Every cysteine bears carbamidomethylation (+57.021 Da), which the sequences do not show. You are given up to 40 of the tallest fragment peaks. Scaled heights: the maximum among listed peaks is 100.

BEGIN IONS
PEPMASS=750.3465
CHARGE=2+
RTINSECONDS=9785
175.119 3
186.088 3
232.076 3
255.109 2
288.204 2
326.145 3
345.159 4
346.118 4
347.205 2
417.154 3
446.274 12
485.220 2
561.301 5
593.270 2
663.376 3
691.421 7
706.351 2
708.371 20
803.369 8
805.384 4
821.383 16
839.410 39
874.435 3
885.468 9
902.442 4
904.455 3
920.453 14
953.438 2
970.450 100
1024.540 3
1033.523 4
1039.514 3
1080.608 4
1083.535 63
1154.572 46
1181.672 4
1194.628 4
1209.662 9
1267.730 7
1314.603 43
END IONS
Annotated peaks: 175.119 -> y1 +R; 347.205 -> y3 +TA; 446.274 -> y4 +V; 561.301 -> y5 +D; 708.371 -> y6 +F; 839.410 -> y7 +M; 970.450 -> y8 +M; 1083.535 -> y9 +I; 1154.572 -> y10 +A; 1314.603 -> y11 +C; 186.088 -> b2 +GQ; 346.118 -> b3 +C; 417.154 -> b4 +A; 232.076 -> CA internal; 345.159 -> CAI internal
Matches:
1) GQCAIMMFDVTAR (confident, 99%)
Calculated monoisotopic mass: 1498.6731 Da
Observed mass: 1498.678 Da

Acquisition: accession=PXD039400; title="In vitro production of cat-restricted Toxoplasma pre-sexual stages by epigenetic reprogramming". Species listed for the study: Homo sapiens and Toxoplasma gondii RH. Experimental condition: strain: RH AP2XII-1 mAID / AP2XI-2 mAID; material: infected human foreskin fibroblast cells; genotype: AP2XII-1 and AP2XI-2 conditional double knockdown (auxin-inducible degron); treatment: indole-3-acetic acid (AP2 depletion); time: 48 h; medium: DMEM with 10% fetal bovine serum. Protease used: trypsin. Acquisition instrument: Q Exactive HF.